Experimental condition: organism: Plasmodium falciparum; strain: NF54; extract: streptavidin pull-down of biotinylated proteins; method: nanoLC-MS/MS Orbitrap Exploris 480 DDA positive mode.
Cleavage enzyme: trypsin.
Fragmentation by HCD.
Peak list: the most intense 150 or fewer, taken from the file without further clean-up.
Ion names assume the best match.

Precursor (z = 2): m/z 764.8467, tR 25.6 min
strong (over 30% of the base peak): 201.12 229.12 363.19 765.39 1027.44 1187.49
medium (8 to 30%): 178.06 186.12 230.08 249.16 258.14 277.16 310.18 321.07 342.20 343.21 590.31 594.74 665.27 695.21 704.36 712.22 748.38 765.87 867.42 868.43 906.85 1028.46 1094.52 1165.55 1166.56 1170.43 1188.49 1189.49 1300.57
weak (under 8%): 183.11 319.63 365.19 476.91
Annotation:
y3 +SEK: 363.19
y5 +NI: 590.31
y6 +N: 704.36
y7 +Y: 867.42
y8 +C(+57.02): 1027.44
y9 +C(+57.02): 1187.49
y10 +I: 1300.57
b2 +DL: 229.12
b3 +I: 342.20
y2-H2O: 258.14
a2: 201.12
b3 iso1: 343.21
y9 iso1: 1188.49
y9 iso2: 1189.49
Putative IDs:
  DLIC(+57.02)C(+57.02)YNNISEK - confident, 99%
Calculated monoisotopic mass: 1527.6698 Da
Mass error: +5.9 ppm
Explained intensity: 57%
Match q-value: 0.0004
Precursor neutral mass: 1527.679 Da
Residues whose order the peaks leave open: D1-L2, N8-I9, S10-K12